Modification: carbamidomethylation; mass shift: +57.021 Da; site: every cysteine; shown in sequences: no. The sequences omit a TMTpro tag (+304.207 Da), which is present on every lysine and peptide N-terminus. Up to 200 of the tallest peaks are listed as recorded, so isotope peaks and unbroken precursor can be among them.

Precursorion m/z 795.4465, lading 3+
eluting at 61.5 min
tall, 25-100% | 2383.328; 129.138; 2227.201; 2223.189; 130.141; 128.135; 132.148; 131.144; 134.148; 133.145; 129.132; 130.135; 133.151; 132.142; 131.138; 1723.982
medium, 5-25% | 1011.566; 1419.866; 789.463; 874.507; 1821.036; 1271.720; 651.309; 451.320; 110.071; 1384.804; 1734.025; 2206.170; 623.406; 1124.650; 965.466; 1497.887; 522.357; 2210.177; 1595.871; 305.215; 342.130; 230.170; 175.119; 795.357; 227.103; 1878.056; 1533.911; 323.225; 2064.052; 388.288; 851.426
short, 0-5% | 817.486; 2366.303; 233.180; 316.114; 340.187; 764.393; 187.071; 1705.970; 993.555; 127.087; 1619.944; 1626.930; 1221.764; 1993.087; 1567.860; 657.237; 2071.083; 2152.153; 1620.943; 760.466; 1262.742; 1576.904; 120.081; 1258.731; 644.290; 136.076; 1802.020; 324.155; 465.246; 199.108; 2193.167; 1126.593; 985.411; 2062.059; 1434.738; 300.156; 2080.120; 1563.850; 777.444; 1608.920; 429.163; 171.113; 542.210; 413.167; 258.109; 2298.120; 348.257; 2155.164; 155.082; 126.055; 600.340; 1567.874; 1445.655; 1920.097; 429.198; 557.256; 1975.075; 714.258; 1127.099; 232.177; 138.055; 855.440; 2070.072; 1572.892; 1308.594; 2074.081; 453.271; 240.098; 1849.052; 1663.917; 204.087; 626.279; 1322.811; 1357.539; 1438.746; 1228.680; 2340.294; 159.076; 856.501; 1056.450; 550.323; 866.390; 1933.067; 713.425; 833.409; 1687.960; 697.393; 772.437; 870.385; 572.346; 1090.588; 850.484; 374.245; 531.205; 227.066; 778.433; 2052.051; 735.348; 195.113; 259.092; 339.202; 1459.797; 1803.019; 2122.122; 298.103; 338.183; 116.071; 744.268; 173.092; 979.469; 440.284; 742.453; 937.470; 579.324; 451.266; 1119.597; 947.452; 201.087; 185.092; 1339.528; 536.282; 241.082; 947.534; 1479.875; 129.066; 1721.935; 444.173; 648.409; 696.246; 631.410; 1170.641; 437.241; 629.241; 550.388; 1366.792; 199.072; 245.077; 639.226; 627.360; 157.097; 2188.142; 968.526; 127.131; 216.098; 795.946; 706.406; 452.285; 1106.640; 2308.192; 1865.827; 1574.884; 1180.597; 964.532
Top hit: CADLSNPTKPLQLYR (0.99)
Chemical formula: C93[13C]14H176N24[15N]4O30S; Monoisotopic mass: 2383.3179 Da; Precursor mass error: -0.1 ppm; Bond coverage: 13 of 14; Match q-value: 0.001; Neutral mass: 2383.318 Da; Specificity: one end was not made by the enzyme
Fragment ions:
* 127.131 = reporter ion
* 128.135 = reporter ion
* 129.132 = reporter ion
* 129.138 = reporter ion
* 130.135 = reporter ion
* 130.141 = reporter ion
* 131.138 = reporter ion
* 131.144 = reporter ion
* 132.142 = reporter ion
* 132.148 = reporter ion
* 133.145 = reporter ion
* 133.151 = reporter ion
* 134.148 = reporter ion
* 136.076 = imm(Y)
* 175.119 = y(1)
* 305.215 = whole tag
* 338.183 = y(2)
* 451.266 = y(3)
* 465.246 = b(1)
* 536.282 = b(2)
* 579.324 = y(4)
* 651.309 = b(3)
* 764.393 = b(4)
* 772.437 = y(6)-NH3
* 789.463 = y(6)
* 833.409 = b(5)-H2O
* 851.426 = b(5)
* 937.470 = a(6)
* 947.452 = b(6)-H2O
* 965.466 = b(6)
* 1221.764 = y(7)
* 1322.811 = y(8)
* 1419.866 = y(9)
* 1533.911 = y(10)
* 1567.874 = a(9)
* 1595.871 = b(9)
* 1734.025 = y(12)
* 1849.052 = y(13)
* 1920.097 = y(14)

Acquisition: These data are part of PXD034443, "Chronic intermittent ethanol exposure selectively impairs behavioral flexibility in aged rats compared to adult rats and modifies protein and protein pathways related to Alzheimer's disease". This one is from Rattus norvegicus. The sample: material: hippocampus; time: aged (70 weeks old at start); tmt mix: ethanol gavage and water gavage rats; fraction: 12. Digest: trypsin. Spectra from Q Exactive HF.